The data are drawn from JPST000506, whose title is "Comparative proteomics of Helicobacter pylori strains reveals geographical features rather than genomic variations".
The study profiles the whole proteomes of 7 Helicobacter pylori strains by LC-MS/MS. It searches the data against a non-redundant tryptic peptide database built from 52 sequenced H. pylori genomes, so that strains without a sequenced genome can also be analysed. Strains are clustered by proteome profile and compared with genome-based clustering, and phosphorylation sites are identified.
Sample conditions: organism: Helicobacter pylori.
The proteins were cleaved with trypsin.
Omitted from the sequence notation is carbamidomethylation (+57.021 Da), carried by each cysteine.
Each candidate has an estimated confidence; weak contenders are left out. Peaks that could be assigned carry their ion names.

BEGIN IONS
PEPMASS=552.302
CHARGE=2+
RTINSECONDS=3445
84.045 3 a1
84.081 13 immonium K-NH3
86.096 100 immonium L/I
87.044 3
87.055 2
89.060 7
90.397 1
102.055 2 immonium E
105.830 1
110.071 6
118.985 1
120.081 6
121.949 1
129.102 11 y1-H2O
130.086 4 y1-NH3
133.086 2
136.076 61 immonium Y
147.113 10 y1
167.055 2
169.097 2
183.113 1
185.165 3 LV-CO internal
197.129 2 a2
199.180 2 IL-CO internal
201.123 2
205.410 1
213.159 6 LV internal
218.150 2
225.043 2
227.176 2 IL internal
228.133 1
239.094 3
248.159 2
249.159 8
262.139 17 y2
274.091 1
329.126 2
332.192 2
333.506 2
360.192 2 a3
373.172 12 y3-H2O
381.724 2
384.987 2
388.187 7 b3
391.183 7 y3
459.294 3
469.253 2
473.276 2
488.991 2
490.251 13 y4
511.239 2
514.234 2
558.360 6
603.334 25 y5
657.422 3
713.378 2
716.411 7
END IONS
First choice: [Gln->pyro-Glu]-QLYILVEDK
Conf.: 0.99
Mods: cyclisation to pyroglutamate on the N-terminus | Formula: C52H82N10O16 | Share of listed intensity explained: 75% | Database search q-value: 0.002 | Organism: Helicobacter pylori | Residues whose order the peaks leave open: Q1-Y3